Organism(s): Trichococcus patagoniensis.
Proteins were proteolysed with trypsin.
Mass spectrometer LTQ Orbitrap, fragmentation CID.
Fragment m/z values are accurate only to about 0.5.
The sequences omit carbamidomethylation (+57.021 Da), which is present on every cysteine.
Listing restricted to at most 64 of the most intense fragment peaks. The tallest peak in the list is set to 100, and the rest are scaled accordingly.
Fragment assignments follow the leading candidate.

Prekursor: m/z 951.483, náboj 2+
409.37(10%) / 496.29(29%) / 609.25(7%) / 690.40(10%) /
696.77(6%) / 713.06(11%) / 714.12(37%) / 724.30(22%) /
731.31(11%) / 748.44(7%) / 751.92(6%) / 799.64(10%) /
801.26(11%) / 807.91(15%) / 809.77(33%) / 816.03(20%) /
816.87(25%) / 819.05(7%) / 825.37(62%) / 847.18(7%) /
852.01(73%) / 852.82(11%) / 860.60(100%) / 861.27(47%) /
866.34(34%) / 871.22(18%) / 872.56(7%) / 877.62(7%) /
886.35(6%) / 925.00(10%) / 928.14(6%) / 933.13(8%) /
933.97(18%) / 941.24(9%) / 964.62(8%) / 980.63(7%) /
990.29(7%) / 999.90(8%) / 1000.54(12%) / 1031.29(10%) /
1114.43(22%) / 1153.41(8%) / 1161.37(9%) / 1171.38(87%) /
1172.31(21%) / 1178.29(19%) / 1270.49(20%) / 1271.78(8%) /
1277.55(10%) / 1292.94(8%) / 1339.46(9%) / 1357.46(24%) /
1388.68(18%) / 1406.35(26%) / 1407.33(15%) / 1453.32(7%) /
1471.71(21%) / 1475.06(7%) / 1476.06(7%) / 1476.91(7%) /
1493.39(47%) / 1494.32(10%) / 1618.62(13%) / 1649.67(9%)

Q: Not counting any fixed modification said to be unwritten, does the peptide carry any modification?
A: No, none.

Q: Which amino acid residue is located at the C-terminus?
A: Tyrosine (Y).

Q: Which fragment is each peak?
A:
496.29	y_4
609.25	y_5
713.06	b_7-H2O
714.12	b_7-NH3
724.30	y_6
731.31	b_7
809.77	y_14^2+
825.37	b_15^2+
860.60	b_16^2+
866.34	y_15^2+
871.22	y_7
1000.54	y_8
1031.29	b_10
1114.43	y_9
1153.41	y_10-H2O
1161.37	b_11-NH3
1171.38	y_10
1172.31	y_10 iso1
1178.29	b_11
1270.49	y_11
1339.46	y_12-H2O
1357.46	y_12
1388.68	b_13-H2O
1406.35	b_13
1407.33	b_13 iso1
1471.71	y_13
1493.39	b_14
1494.32	b_14 iso1
1618.62	y_14
1649.67	b_15

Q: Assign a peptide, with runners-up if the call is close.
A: GIIFNSVGNEFDLSRAY
How sure: near certain
Runners-up: none found